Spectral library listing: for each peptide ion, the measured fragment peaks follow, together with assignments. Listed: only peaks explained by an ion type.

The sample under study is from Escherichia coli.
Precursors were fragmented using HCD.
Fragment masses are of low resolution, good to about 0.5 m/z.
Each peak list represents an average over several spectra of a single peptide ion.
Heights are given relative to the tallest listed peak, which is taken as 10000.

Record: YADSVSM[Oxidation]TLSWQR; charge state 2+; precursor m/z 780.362
1024.46 [10000] y8
235.12 [5117] b2
576.32 [4656] y4
1325.64 [3972] y11
790.42 [3430] y6
207.05 [3215] a2
1210.62 [2511] y10
217.16 [2428] b2-H2O
350.17 [1976] b3
1326.68 [1823] y11 13C
1123.53 [1670] y9
937.51 [1639] y7
303.17 [1247] y2
577.30 [1233] y4 13C
Assignment confidence: 0.99

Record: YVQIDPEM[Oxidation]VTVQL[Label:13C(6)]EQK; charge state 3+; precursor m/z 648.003
851.46 [10000] y7
235.19 [8136] a2
651.46 [7074] y5
391.21 [6538] b3
750.50 [6189] y6
374.21 [5973] b3-NH3
619.37 [4317] b5
852.54 [3855] y7 13C
950.60 [3811] y8
263.12 [3750] b2
845.46 [3009] b7
523.46 [2909] y4
634.43 [2676] y5-NH3
392.23 [2441] b3 13C
504.23 [2367] b4
652.45 [2344] y5 13C
633.46 [2049] y5-H2O
751.63 [2027] y6 13C
992.42 [1930] b8
Assignment confidence: 0.99